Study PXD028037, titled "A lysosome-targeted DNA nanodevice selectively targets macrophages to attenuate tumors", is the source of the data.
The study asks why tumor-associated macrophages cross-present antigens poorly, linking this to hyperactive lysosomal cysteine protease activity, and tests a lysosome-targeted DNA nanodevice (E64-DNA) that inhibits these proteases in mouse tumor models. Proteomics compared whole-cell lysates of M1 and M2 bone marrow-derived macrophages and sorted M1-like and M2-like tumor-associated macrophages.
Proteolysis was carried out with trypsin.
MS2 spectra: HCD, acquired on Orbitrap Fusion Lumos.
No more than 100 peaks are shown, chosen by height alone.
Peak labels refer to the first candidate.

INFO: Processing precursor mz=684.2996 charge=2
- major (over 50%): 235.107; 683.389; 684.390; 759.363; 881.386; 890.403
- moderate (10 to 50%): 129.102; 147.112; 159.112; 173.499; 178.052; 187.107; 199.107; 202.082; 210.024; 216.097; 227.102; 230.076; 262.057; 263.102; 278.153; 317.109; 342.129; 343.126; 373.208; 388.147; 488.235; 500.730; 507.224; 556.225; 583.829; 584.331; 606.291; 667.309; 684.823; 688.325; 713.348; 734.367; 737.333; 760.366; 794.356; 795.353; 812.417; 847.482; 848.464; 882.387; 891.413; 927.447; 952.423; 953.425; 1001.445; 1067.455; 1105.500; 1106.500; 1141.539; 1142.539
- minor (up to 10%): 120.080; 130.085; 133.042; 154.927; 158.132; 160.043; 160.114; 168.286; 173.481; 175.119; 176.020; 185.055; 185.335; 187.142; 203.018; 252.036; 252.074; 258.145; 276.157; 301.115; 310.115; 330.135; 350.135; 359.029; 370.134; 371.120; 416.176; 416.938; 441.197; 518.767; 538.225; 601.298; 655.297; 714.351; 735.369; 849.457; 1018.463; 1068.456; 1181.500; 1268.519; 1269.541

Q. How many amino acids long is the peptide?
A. Its length is 13 residues.

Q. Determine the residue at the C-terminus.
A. Lysine, K.

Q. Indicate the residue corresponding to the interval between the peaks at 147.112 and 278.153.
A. Delta = 131.041; match: methionine (M) (residue mass 131.040).

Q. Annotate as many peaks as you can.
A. y1 +K (147.112), y2 +M (278.153), y4 +ND (507.224), y5 +V (606.291), y6 +M (737.333), y7 +G (794.356), y8 +S (881.386), y8^2+ (441.197), y9 +A (952.423), y10 +D (1067.455), y11 +N (1181.500), y12 +S (1268.519), b2 +VS (187.107), b4 +ND (416.176), y1-H2O (129.102), y1-NH3 (130.085), a2 (159.112), int ASG (216.097), int NDA (301.115), int SND (317.109), int SNDA (388.147), y7 iso1 (795.353), y8 iso1 (882.387), y9 iso1 (953.425), y10 iso1 (1068.456)

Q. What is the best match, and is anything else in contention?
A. {"VSNDASGMVNDMK": "99%"}

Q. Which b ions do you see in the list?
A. b2 and b4.

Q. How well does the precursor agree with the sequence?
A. With a calculated m/z of 684.3001, the error comes to -0.8 ppm.

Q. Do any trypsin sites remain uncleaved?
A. There are none.

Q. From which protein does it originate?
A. Nuclear pore complex protein Nup214 (Nup214, Q80U93), residues 144 to 156.